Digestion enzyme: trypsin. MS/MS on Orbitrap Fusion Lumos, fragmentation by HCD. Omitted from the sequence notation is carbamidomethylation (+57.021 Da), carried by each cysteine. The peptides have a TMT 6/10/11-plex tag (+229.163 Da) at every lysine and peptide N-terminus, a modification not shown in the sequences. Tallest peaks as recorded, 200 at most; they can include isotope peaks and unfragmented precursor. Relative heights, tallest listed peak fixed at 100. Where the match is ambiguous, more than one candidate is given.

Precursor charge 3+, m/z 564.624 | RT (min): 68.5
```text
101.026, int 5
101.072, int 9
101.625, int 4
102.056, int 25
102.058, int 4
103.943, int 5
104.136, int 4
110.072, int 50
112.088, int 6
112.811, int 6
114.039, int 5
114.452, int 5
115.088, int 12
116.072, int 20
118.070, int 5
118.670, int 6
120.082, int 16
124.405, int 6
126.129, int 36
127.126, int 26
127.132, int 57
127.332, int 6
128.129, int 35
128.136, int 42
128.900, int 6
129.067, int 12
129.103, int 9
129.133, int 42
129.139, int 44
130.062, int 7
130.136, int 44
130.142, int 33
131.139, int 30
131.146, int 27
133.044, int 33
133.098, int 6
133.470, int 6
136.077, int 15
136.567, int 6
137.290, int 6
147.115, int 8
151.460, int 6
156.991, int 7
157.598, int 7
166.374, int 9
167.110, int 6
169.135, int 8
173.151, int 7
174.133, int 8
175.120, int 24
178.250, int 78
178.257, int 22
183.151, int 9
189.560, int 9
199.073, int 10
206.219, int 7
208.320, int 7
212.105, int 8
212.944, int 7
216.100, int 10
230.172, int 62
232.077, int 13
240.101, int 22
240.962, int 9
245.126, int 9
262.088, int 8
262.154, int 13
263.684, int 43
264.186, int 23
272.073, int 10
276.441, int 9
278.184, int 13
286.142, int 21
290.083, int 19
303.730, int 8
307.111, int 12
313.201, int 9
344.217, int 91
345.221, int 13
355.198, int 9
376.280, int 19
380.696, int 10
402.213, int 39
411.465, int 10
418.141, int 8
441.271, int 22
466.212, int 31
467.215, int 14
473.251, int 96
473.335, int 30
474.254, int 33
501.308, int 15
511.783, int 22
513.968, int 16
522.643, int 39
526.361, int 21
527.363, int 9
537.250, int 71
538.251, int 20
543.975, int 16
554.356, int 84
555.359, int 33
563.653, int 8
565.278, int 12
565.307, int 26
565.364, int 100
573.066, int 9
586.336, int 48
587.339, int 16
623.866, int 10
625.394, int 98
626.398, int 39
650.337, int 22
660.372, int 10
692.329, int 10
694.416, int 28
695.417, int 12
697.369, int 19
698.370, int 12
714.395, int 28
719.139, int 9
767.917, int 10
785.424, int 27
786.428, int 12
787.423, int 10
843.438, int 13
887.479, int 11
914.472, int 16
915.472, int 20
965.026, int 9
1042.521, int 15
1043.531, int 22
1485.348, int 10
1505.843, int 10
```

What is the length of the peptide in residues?
Peptide length = 13 residues.

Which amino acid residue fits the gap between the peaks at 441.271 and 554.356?
Here the gap is 113.085, a match for leucine or isoleucine (L/I) with its residue mass of 113.084.

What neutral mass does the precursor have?
1690.850 Da [(m/z − 1.00728) × 3].

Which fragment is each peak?
Imm-Q = 101.072; Imm-E = 102.056; Imm-R-NH3 = 112.088; reporter = 126.129; reporter = 127.126; reporter = 127.132; reporter = 128.129; reporter = 128.136; reporter = 129.133; reporter = 129.139; reporter = 130.136; reporter = 130.142; reporter = 131.139; reporter = 131.146; Imm-C(cam) = 133.044; y1 = 175.120; whole tag = 230.172; y2-NH3 = 245.126; y2 = 262.154; b1 = 344.217; b1 M+1 = 345.221; y7-H2O^2 = 380.696; y4-CH4SO = 402.213; int CEQ = 418.141; b2 = 441.271; y4 = 466.212; y4 M+1 = 467.215; y5-CH4SO = 473.251; y5-CH4SO M+1 = 474.254; a3 = 526.361; a3 M+1 = 527.363; y5 = 537.250; y5 M+1 = 538.251; b3 = 554.356; b3 M+1 = 555.359; y6-CH4SO = 586.336; y6-CH4SO M+1 = 587.339; b4 = 625.394; b4 M+1 = 626.398; y6 = 650.337; y7-CH4SO = 714.395; b5 = 785.424; b5 M+1 = 786.428; y8-CH4SO = 843.438; b6 = 914.472; b7 = 1042.521

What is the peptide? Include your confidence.
NPIACEQIAGM[Oxidation]SR 0.99